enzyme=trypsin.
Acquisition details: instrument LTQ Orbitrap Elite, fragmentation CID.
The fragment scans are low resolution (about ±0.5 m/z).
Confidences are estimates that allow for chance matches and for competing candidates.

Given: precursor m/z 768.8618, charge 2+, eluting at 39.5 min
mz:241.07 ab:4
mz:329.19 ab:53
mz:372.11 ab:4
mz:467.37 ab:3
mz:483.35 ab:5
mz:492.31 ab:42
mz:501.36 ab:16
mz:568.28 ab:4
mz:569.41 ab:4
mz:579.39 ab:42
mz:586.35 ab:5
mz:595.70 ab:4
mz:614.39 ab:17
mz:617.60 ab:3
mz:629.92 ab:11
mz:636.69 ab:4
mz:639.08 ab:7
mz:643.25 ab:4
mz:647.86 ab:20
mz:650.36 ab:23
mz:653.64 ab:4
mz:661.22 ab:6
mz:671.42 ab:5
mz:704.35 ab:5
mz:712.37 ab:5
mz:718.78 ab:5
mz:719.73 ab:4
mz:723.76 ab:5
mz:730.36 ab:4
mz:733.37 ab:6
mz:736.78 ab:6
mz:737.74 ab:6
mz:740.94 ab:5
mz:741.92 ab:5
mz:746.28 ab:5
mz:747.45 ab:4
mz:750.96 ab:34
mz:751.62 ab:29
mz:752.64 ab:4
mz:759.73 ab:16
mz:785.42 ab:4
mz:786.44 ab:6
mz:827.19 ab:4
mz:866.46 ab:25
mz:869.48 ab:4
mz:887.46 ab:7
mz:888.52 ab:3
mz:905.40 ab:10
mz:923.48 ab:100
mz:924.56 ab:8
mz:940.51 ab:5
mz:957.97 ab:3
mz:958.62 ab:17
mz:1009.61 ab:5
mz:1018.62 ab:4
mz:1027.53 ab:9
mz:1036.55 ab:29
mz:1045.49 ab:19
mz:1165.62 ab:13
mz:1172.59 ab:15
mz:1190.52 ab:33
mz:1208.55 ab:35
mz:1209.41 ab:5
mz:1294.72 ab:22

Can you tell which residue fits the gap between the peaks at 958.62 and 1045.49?
The observed gap, 86.87, agrees with the residue mass of serine (S), 87.03.

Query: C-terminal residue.
Arginine (R).

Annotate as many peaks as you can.
329.19 y3 | 492.31 y4 | 579.39 y5 | 650.36 y6 | 751.62 y7 | 866.46 y8 | 923.48 y9 | 1036.55 y10 | 1165.62 y11 | 1294.72 y12 | 647.86 y12++ | 712.37 y13++ | 372.11 b3 | 501.36 b4 | 614.39 b5 | 671.42 b6 | 786.44 b7 | 887.46 b8 | 958.62 b9 | 1045.49 b10 | 1208.55 b11 | 733.37 y7-H2O | 905.40 y9-H2O | 1018.62 y10-H2O | 483.35 b4-H2O | 869.48 b8-H2O | 940.51 b9-H2O | 1027.53 b10-H2O | 1190.52 b11-H2O | 586.35 a5 | 759.73 prec-H2O++ | 752.64 y7 isotope | 888.52 b8 isotope | 924.56 y9 isotope | 1209.41 b11 isotope

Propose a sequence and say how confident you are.
IEEELGDTASYPGR (prob. 99%)

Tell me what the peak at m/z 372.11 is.
Peak m/z 372.11 -> b3: the first 3 residues (IEE), charge 1+.

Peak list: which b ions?
b3, b4, b5, b6, b7, b8, b9, b10 and b11.

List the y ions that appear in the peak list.
y3, y4, y5, y6, y7, y8, y9, y10, y11, y12 and y13.